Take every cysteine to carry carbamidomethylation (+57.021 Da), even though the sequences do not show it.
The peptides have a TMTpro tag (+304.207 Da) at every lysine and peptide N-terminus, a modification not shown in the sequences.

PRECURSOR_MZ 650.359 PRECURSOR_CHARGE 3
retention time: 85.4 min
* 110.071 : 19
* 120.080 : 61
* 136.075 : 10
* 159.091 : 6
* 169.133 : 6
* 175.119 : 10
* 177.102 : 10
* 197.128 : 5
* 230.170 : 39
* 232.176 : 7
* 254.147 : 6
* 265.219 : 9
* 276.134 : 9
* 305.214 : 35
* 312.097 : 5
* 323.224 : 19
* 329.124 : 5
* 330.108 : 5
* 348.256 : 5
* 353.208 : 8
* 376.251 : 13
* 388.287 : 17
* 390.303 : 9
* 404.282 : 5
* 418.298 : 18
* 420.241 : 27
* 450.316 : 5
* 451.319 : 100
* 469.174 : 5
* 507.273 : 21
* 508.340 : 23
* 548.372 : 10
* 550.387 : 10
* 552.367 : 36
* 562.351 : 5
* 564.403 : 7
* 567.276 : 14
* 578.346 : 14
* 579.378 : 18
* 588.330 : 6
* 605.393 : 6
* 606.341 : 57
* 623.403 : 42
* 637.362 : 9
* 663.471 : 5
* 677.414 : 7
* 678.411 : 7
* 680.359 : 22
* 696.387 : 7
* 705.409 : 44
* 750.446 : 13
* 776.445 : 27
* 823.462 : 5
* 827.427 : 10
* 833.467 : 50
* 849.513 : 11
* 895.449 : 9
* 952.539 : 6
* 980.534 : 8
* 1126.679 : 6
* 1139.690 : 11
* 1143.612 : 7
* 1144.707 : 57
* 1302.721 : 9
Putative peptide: N(deam)M(ox)LFSGTNIAAGK
Estimated probability: 0.99
PTMs: deamidation on N1 and oxidation on M2
Chemical formula: C73[13C]14H143N17[15N]4O26S
Calculated mass: 1948.0585 Da
Cleavages seen: 7 of 12
Stretches of unproven order: S5-A10
Fragment assignments: Imm-F = 120.080, cleaved tag = 305.214, b1 = 420.241, y1 = 451.319, y2 = 508.340, y3-NH3 = 562.351, b2 = 567.276, y3 = 579.378, b3 = 680.359, b4 = 827.427

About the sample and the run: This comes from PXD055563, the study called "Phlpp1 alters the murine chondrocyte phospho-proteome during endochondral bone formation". Sample source (organism): Mus musculus. Recorded for this sample: material: chondrocytes; extract: total protein (unenriched); fraction: 09. Proteins were digested with trypsin. Source instrument: Orbitrap Fusion Lumos.